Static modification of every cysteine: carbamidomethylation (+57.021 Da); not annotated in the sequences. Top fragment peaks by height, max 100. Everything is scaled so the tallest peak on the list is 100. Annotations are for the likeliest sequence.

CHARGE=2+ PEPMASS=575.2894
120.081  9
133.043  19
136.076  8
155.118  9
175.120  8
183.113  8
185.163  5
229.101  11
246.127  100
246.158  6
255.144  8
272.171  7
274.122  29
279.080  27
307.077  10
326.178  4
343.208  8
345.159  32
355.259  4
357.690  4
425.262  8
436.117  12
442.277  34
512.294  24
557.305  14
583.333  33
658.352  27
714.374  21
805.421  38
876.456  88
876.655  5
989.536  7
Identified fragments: imm(F) 120.081 | a1 133.043 | y1 175.120 | a2 246.127 | y2-NH3 255.144 | y2 272.171 | b2 274.122 | y3-NH3 326.178 | y3 343.208 | b3 345.159 | y4 442.277 | y5 557.305 | y6 658.352 | y7 805.421 | y8 876.456 | y9 989.536
Matches: {"CLAFTDVAPR": "99%"}
Elemental formula: C50H80N14O15S
Theoretical neutral mass: 1148.5648 Da
Error: -0.5 ppm
Backbone bonds with an ion: 9 of 9
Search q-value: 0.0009
Taxon: Homo sapiens
Precursor neutral mass: 1148.564 Da
Residues the ladder does not order: none

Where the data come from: Source organism: Homo sapiens. Sample conditions: material: laser-microdissected kidney biopsy tissue (FFPE); clinical group: idiopathic nephrotic syndrome. Proteolytic enzyme: trypsin. Instrument: Orbitrap Exploris 480, HCD.